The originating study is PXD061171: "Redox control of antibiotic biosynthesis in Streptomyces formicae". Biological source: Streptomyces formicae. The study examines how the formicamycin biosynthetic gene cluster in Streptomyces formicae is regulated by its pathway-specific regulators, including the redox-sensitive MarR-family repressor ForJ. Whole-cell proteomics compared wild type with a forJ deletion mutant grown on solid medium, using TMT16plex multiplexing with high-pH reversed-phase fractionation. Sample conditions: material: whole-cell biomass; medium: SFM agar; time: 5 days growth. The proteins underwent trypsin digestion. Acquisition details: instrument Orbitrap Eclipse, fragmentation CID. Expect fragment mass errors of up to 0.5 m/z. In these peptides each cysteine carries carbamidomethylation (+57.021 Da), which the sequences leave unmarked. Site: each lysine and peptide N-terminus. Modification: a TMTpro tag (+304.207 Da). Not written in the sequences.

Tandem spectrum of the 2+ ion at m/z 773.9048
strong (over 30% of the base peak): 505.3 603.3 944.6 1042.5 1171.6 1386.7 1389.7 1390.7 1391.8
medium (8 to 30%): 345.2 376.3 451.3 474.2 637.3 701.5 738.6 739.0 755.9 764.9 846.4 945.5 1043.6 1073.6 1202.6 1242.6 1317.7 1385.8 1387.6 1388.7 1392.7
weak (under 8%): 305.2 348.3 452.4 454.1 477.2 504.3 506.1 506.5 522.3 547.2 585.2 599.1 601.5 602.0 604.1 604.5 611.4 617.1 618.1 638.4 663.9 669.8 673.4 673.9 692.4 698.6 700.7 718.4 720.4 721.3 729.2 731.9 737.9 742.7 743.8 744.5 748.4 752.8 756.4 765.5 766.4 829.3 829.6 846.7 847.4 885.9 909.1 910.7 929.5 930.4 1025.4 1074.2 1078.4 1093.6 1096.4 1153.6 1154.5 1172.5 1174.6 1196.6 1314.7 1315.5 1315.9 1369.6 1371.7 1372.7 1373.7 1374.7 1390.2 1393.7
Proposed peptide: AEPVAGDEELGR - 99%
Modified residues: only the fixed ones
Elemental formula: C59[13C]7H108N16[15N]2O24
Theoretical neutral mass: 1545.7959 Da
Mass error: -0.6 ppm
From protein: Bifunctional glutamine synthetase adenylyltransferase/adenylyl-removing enzyme (glnE, A0A291Q631)
Residues: 832-843
Organism: Streptomyces formicae
Order not fixed by the main ion series: A5-G6, L10-G11
Marked peaks: 345.2 [y3], 474.2 [y4], 603.3 [y5], 718.4 [y6], 846.4 [y8], 945.5 [y9], 1042.5 [y10], 1171.6 [y11], 376.3 [b1], 505.3 [b2], 701.5 [b4], 829.6 [b6], 944.6 [b7], 1073.6 [b8], 1202.6 [b9], 1372.7 [b11], 1153.6 [y11-18], 348.3 [a1], 477.2 [a2], 673.4 [a4], 744.5 [a5], 764.9 [precursor-18^2+], 1043.6 [y10 isotope], 1172.5 [y11 isotope], 1373.7 [b11 isotope]